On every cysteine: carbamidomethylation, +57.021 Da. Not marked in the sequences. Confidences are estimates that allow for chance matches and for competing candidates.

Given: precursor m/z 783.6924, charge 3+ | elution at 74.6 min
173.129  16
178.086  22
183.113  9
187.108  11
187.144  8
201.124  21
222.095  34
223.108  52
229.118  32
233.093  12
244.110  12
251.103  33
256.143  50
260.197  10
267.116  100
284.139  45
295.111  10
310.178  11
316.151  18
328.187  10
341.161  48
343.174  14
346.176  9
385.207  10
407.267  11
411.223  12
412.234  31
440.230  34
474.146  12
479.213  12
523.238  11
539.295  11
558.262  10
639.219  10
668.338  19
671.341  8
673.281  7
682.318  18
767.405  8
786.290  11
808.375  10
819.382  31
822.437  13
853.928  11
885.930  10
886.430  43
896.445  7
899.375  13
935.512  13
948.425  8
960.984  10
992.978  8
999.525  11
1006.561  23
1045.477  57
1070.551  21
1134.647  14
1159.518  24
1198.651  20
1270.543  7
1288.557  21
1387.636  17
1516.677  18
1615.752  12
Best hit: MYPWGVVEVENPEHCDFIK [99%]
Share of listed intensity explained: 46%; Protein's organism: Dreissena polymorpha; Observed mass: 2348.055 Da; Stretches of unproven order: M1-Y2, P3-W4, G5-V6, C15-D16, I18-K19
Explained peaks: 260.197: y2, 267.116: a2, 295.111: b2, 328.187: int VVE, 341.161: int PWG, 343.174: int WGV, 385.207: int GVVE, 407.267: y3, 440.230: int PWGV, 523.238: y8^2, 539.295: int PWGVV, 639.219: int PEHCD, 668.338: int PWGVVE, 682.318: y5, 786.290: int PEHCDF, 808.375: y13^2, 819.382: y6, 886.430: y15^2, 948.425: y7, 1045.477: y8, 1159.518: y9, 1270.543: y10-18, 1288.557: y10, 1387.636: y11, 1516.677: y12, 1615.752: y13
Another precursor seems to contribute: YSLDVNDDEVKALSQLM[Oxidation]TYK, 3+, precursor 783.38. Ions: 251.103: b2, 310.178: y2, 411.223: y3, 479.213: b4, 558.262: y4, 671.341: y5, 999.525: y8, 1070.551: y9, 1198.651: y10

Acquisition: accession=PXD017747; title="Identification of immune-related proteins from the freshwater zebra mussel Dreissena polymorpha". The sample was obtained from Dreissena polymorpha. Protease used: trypsin. The instrument used was Q Exactive HF.